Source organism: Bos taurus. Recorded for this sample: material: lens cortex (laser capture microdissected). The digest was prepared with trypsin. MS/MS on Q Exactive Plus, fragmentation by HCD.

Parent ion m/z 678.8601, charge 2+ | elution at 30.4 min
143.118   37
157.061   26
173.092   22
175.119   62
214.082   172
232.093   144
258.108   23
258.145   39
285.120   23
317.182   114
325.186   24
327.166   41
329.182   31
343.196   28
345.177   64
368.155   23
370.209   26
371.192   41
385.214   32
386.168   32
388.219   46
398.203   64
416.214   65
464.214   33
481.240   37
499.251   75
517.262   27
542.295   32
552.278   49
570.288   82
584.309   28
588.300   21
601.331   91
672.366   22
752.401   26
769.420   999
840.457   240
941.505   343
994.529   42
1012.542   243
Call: SSGLATAPAPSLER - 99%
Modifications: none
Molecular formula: C57H97N17O21
Theoretical neutral mass: 1355.7045 Da
Error: +0.8 ppm
Matched intensity: 89%
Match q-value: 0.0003
Protein: Phakinin (BFSP2, Q28177)
Residues: 90-103
Peaks accounted for:
| m/z | ion |
|---|---|
| 157.061 | b2-H2O |
| 173.092 | AT internal |
| 175.119 | y1 |
| 214.082 | b3-H2O |
| 232.093 | b3 |
| 258.145 | SGL internal |
| 317.182 | a4 |
| 327.166 | b4-H2O |
| 329.182 | SGLA internal |
| 343.196 | GLAT internal |
| 345.177 | b4 |
| 385.214 | y7++ |
| 388.219 | a5 |
| 398.203 | b5-H2O |
| 416.214 | b5 |
| 499.251 | b6-H2O |
| 517.262 | b6 |
| 570.288 | b7-H2O |
| 584.309 | y5-NH3 |
| 588.300 | b7 |
| 601.331 | y5 |
| 672.366 | y6 |
| 769.420 | y7 |
| 840.457 | y8 |
| 941.505 | y9 |
| 994.529 | y10-H2O |
| 1012.542 | y10 |